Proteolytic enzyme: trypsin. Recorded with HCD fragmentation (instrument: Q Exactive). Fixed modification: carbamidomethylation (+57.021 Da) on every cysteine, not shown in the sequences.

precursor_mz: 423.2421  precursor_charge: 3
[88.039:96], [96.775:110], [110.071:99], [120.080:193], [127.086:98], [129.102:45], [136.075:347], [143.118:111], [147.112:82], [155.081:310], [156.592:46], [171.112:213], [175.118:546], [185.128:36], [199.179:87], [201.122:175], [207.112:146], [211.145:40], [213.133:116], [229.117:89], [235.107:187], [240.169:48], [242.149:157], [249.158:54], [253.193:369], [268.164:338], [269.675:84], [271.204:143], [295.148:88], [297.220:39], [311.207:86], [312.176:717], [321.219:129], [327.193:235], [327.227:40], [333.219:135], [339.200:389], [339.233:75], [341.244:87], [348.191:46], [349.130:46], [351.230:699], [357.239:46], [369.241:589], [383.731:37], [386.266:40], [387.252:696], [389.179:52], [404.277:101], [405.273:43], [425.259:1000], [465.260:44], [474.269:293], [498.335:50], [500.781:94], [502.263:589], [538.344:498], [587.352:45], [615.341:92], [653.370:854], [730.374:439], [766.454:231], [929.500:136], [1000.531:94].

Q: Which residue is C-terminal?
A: R (arginine).

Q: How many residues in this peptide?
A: Its length is 11 residues.

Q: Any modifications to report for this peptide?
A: None.

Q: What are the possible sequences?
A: PGLAYLDIIHR, probability 99%

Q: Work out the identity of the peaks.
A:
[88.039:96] imm D, [96.775:110] none, [110.071:99] imm H, [120.080:193] none, [127.086:98] a2, [129.102:45] none, [136.075:347] imm Y, [143.118:111] internal-GL-CO, [147.112:82] none, [155.081:310] b2, [156.592:46] y2(2+), [171.112:213] internal-GL, [175.118:546] y1, [185.128:36] internal-LA, [199.179:87] none, [201.122:175] internal-LD-CO, [207.112:146] internal-AY-CO, [211.145:40] none, [213.133:116] y3(2+), [229.117:89] internal-LD, [235.107:187] internal-AY, [240.169:48] a3, [242.149:157] internal-GLA, [249.158:54] none, [253.193:369] none, [268.164:338] b3, [269.675:84] y4(2+), [271.204:143] none, [295.148:88] y2-NH3, [297.220:39] none, [311.207:86] a4, [312.176:717] y2, [321.219:129] none, [327.193:235] none, [327.227:40] none, [333.219:135] none, [339.200:389] b4, [339.233:75] none, [341.244:87] none, [348.191:46] internal-LAY, [349.130:46] none, [351.230:699] none, [357.239:46] none, [369.241:589] none, [383.731:37] y6(2+), [386.266:40] none, [387.252:696] none, [389.179:52] none, [404.277:101] none, [405.273:43] none, [425.259:1000] y3, [465.260:44] y7(2+), [474.269:293] a5, [498.335:50] none, [500.781:94] y8(2+), [502.263:589] b5, [538.344:498] y4, [587.352:45] a6, [615.341:92] b6, [653.370:854] y5, [730.374:439] b7, [766.454:231] y6, [929.500:136] none, [1000.531:94] none.

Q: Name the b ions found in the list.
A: b2, b3, b4, b5, b6 and b7.

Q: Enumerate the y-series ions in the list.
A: y1, y2, y3, y4, y5, y6, y7 and y8.

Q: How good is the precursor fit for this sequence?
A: We calculate m/z 423.2434, so the error is -3.1 ppm.